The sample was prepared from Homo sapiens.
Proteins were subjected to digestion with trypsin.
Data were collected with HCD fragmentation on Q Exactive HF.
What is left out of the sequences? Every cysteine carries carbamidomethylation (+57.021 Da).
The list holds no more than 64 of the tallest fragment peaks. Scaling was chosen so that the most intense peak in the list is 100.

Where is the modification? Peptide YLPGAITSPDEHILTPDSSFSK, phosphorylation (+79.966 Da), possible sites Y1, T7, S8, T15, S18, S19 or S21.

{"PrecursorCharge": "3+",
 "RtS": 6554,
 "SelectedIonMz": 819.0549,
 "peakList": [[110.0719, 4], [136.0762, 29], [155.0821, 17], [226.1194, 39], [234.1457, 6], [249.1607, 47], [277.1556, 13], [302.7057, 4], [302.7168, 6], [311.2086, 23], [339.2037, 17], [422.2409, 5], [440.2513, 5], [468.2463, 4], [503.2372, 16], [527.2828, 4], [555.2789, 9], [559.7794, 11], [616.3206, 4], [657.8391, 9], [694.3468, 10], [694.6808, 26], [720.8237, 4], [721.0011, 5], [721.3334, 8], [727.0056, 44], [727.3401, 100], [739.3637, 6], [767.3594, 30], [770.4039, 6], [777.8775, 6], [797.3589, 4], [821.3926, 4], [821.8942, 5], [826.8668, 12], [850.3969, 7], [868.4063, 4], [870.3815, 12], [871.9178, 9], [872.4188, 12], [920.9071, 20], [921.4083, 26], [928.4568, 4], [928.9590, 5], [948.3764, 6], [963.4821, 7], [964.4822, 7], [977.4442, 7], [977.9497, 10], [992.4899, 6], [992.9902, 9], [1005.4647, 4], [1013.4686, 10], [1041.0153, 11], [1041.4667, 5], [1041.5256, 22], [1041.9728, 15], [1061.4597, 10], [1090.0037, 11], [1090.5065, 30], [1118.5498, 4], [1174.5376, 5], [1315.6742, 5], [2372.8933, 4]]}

Checked against y5 at 555.2789 and y7 at 767.3594: T15 fits, no fit for S18. The fragment evidence, y4 at 468.2463, y5 at 555.2789 and y7 at 767.3594, agrees with T15 but not with S19. Agreement with y2 at 234.1457, y5 at 555.2789 and y7 at 767.3594 is found for T15 but not for S21. T15 is the site: YLPGAITSPDEHILT[+79.9663]PDSSFSK.

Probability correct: 99%
Peaks accounted for: 234.1457 (y2), 468.2463 (y4), 555.2789 (y5), 767.3594 (y7), 948.3764 (y8), 1061.4597 (y9), 1174.5376 (y10), 720.8237 (y12^2+), 826.8668 (y14^2+), 870.3815 (y15^2+), 920.9071 (y16^2+), 977.4442 (y17^2+), 1090.0037 (y20^2+), 727.0056 (y20^3+), 277.1556 (b2), 850.3969 (y8-H3PO4), 963.4821 (y9-H3PO4), 777.8775 (y14-H3PO4^2+), 821.3926 (y15-H3PO4^2+), 871.9178 (y16-H3PO4^2+), 928.4568 (y17-H3PO4^2+), 992.4899 (y19-H3PO4^2+), 1041.0153 (y20-H3PO4^2+), 249.1607 (a2), 226.1194 (internal-PGA), 339.2037 (internal-LPGA), 440.2513 (internal-PGAIT), 527.2828 (internal-PGAITS), 110.0719 (imm H), 136.0762 (imm Y), 727.3401 (y20^3+ M+1), 821.8942 (y15-H3PO4^2+ M+1), 872.4188 (y16-H3PO4^2+ M+1), 921.4083 (y16^2+ M+1), 928.9590 (y17-H3PO4^2+ M+1), 964.4822 (y9-H3PO4 M+1), 977.9497 (y17^2+ M+1), 992.9902 (y19-H3PO4^2+ M+1), 1041.5256 (y20-H3PO4^2+ M+1)